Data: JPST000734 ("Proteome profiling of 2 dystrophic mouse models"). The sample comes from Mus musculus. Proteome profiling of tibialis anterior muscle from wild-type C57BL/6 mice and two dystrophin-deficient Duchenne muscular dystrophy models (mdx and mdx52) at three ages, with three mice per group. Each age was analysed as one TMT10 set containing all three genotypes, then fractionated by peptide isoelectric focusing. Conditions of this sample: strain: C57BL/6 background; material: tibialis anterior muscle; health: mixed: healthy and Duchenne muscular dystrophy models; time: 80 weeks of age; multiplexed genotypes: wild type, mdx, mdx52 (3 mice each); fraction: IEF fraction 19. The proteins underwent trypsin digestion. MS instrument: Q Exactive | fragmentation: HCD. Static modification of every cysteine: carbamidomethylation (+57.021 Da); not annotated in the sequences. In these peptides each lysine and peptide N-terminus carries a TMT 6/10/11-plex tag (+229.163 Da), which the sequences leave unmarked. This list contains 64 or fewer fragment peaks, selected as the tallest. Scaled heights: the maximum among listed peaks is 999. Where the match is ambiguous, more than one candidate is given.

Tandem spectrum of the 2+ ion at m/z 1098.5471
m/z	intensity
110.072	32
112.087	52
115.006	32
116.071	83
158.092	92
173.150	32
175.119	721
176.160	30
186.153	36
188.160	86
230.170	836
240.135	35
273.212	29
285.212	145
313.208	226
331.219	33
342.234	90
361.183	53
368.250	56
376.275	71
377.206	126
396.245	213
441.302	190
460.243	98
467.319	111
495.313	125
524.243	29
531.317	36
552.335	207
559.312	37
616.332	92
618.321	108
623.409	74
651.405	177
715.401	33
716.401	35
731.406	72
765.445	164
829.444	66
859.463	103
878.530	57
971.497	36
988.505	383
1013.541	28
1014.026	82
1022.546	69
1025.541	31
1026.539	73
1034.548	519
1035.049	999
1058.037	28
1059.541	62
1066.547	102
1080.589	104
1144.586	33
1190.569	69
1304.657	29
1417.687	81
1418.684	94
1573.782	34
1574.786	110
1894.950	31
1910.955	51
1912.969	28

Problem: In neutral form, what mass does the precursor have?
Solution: It is 2195.080 Da, since (m/z − 1.00728) × 2 gives that value.

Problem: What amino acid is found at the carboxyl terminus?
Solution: Residue: arginine (R).

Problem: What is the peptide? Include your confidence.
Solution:
* M(ox)M(ox)VGVNISDEQLGSIADR | 99%

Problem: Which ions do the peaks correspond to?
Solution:
175.119: y1
361.183: y3
618.321: y6
731.406: y7
859.463: y8
988.505: y9
1190.569: y11
1417.687: y13
1573.782: y15
377.206: b1
524.243: b2
158.092: y1-NH3
460.243: b2-CH4SO
559.312: b3-CH4SO
616.332: b4-CH4SO
715.401: b5-CH4SO
829.444: b6-CH4SO
1144.586: b9-CH4SO
1066.547: prec-CH4SO²⁺
112.087: imm(R-NH3)
230.170: cleaved tag
1418.684: y13 iso1